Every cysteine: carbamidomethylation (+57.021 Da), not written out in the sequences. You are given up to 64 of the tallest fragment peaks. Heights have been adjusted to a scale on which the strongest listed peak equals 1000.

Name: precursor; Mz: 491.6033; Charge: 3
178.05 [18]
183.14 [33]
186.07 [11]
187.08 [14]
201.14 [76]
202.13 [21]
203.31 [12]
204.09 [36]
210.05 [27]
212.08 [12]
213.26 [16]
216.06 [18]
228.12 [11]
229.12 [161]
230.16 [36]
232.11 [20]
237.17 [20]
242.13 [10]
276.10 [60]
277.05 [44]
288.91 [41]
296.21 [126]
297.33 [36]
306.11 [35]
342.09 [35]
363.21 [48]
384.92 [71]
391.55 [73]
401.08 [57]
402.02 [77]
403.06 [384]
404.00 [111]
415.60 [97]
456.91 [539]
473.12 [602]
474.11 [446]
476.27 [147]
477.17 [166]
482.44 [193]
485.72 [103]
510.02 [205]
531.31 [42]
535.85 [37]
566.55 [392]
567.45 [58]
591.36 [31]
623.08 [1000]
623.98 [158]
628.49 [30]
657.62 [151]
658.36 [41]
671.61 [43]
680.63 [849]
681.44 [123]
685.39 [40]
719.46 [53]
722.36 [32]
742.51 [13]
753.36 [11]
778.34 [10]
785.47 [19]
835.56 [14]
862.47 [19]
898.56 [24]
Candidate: IS[Formyl]LLRPSFQNNR
Estimated confidence: good, 85%
Not ruled out: something unlisted, speculative, 15%
Modifications: formylation on S2 | Formula: C64H105N21O19 | Theoretical neutral mass: 1471.7896 Da | Mass error: -1.0 ppm | Backbone bonds with an ion: 7 of 11 | Source protein: SWI/SNF global transcription activator complex subunit SWP82 (SWP82, P43554) | Location: 237-248 | Precursor neutral mass: 1471.788 Da | Order taken from the database: P6-F8, N10-R12
Peak labels: 201.14 = a2+ | 229.12 = b2+ | 342.09 = b3+ | 403.06 = y3+ | 404.00 = y3+ M+1 | 415.60 = y10+++ | 485.72 = p-H2O+++ | 510.02 = y8++ | 531.31 = y4+ | 535.85 = b9++ | 566.55 = y9++ | 623.08 = y10++ | 680.63 = y11++ | 862.47 = y7+

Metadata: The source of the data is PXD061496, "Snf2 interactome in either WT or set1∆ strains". Species: Saccharomyces cerevisiae. The study asks whether the histone H3K4 methyltransferase complex SET1C/COMPASS interacts with and methylates the SWI/SNF remodeler subunit Snf2 in vivo. GFP-tagged Snf2 was affinity-purified with GFP nanobodies from wild-type and set1 deletion yeast strains (three biological replicates each, plus untagged controls), and co-purifying proteins and modifications were identified by LC-MS/MS. Recorded for this sample: material: Snf2-GFP affinity purification; extract: GFP nanobody pull-down, in-gel trypsin digest. The digesting enzyme was trypsin. The measurements were made on Orbitrap Fusion. The fragment scans are low resolution (about ±0.5 m/z).